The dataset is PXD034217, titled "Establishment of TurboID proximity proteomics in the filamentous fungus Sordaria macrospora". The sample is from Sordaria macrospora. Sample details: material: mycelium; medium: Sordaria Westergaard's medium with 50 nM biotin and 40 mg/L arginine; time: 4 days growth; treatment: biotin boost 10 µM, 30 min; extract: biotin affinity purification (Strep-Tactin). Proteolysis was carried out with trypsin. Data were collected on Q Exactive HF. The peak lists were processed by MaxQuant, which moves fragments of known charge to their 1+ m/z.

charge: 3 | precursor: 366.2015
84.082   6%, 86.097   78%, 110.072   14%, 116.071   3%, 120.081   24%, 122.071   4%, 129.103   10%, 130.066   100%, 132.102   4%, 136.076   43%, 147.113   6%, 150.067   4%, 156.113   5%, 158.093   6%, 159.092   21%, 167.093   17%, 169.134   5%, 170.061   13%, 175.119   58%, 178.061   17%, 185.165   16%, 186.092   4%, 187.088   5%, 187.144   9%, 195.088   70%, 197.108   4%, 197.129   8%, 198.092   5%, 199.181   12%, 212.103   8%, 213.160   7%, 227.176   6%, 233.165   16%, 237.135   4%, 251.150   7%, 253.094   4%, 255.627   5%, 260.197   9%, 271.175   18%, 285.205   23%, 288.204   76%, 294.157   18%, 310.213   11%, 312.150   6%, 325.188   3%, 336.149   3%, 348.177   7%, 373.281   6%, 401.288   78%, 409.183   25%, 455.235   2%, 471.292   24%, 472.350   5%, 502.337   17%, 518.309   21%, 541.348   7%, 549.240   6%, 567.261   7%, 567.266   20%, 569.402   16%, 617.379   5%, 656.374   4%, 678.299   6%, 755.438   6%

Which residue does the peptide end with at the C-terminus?
Arginine, R.

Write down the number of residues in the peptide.
A total of 9 residues.

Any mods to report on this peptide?
No, none.

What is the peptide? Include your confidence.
{"GHVDWTIIR": 0.99}

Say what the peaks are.
86.097 immonium L/I, 110.072 immonium H, 158.093 y1-NH3, 159.092 immonium W, 167.093 a2, 175.119 y1, 195.088 b2, 199.181 int(II-CO), 227.176 int(II), 237.135 int(HV), 271.175 y2-NH3, 288.204 y2, 294.157 b3, 401.288 y3, 409.183 b4, 502.337 y4, 678.299 b6-H2O

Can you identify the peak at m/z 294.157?
The peak at m/z 294.157 comes from b3, that is, the first 3 residues (GHV), charge 1+.

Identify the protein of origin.
allantoicase (SMACR_02497, A0A8S8ZGK0), residues 251 to 259.

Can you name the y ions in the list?
y1, y2, y3 and y4.

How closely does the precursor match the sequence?
A theoretical m/z of 366.2015 puts the error at +0.1 ppm.